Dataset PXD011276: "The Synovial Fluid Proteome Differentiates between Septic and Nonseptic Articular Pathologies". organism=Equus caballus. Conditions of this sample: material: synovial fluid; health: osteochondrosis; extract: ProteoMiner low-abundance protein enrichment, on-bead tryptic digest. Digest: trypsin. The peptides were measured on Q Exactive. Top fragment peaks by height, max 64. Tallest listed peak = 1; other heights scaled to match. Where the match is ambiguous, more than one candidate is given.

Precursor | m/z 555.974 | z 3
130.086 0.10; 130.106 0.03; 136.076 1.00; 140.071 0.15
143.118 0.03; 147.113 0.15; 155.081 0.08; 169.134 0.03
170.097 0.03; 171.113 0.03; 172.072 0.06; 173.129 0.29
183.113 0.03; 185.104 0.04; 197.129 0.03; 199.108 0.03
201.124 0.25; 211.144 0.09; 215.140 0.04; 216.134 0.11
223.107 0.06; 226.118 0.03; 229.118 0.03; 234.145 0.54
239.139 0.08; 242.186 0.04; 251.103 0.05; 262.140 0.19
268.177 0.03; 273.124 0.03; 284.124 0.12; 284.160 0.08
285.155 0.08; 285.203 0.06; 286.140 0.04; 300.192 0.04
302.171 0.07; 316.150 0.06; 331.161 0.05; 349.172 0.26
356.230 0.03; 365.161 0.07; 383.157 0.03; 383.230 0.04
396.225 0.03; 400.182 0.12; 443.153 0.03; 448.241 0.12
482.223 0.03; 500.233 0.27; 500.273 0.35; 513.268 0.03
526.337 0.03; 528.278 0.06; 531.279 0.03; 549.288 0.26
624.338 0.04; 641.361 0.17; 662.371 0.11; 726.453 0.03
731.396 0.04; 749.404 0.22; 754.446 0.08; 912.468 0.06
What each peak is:
130.09 → y1-NH3
136.08 → imm Y
143.12 → internal GI-CO
147.11 → y1
171.11 → internal GI
172.07 → internal NG
173.13 → internal SL-CO
183.11 → internal SL-H2O
197.13 → internal LT-H2O
201.12 → internal SL
215.14 → internal LT
216.13 → y2-H2O
223.11 → internal YS-CO
229.12 → internal ID
234.15 → y2
242.19 → b2
251.10 → internal YS
284.16 → internal SLT-H2O
285.16 → internal NGI
286.14 → internal GID
302.17 → internal SLT
316.15 → internal TVD
331.16 → y3-H2O
349.17 → y3
356.23 → b3
396.23 → b4-NH3
400.18 → internal NGID
448.24 → y4
526.34 → b5
531.28 → y5-H2O
549.29 → y5
624.34 → b6-NH3
641.36 → b6
662.37 → y6
726.45 → a7
731.40 → y7-H2O
749.40 → y7
754.45 → b7
912.47 → y8
Proposed peptide: LKNGIDIYSLTVDSK
Confidence in the match: near certain, 99%
Modified residues: none
Molecular formula: C74H124N18O25
Theoretical neutral mass: 1664.8985 Da
Matched intensity: 71%
Backbone bonds with an ion: 12 of 14
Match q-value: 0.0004
From protein: Inter-alpha-trypsin inhibitor heavy chain 4 (ITIH4, A0A3Q2H3F6)
Location: 105-119
Species: Equus caballus
Cleavage: one end was not made by the enzyme
Stretches of unproven order: L1-K2, G4-I5